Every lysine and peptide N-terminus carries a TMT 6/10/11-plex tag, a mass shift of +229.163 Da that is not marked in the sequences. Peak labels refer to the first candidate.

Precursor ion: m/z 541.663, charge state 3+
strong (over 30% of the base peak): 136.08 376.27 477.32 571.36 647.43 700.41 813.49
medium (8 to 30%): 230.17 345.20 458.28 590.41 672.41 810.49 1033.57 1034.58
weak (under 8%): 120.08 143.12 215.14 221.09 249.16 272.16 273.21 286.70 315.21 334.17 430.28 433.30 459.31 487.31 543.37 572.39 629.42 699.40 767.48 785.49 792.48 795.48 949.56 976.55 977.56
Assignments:
y1 +K 376.27
y2 +T 477.32
y3 +L 590.41
y4 +G 647.43
y5 +Y 810.49
b1 +D 345.20
b2 +I 458.28
b3 +L 571.36
b4 +E 700.41
b5 +L 813.49
b6 +Y 976.55
b7 +G 1033.57
y2-H2O 459.31
y3-H2O 572.39
y3-H2O 2+ 286.70
y4-H2O 629.42
y4-H2O 2+ 315.21
y5-H2O 792.48
b5-H2O 795.48
a2 430.28
a3 543.37
a4 672.41
a5 785.49
int(LT) 215.14
int(YG) 221.09
int(GLT) 272.16
int(LYG) 334.17
Y immonium 136.08
whole tag 230.17
b7 isotope 1034.58
Interpretation: DILELYGLTK - 99%
Molecular formula: C70[13C]8H129N13[15N]2O21 | Matched intensity: 96% | Bond coverage: 9 of 9 | Source protein: Tetratricopeptide repeat protein 19 homolog, mitochondrial (Ttc19, Q8SYD0) | Taxon: Drosophila melanogaster

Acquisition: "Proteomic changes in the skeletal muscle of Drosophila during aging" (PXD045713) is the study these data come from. The biological material was derived from Drosophila melanogaster. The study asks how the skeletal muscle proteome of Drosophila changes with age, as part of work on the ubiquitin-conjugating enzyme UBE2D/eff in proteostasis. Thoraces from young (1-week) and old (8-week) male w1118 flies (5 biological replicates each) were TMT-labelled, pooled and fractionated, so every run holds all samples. Experimental condition: run type: fraction series; strain: w1118; material: thorax (skeletal muscle), male; mixed conditions: age 1 week and 8 weeks; fraction: 4. The sample was digested using trypsin. The spectra come from Orbitrap Fusion, and fragmentation was by HCD.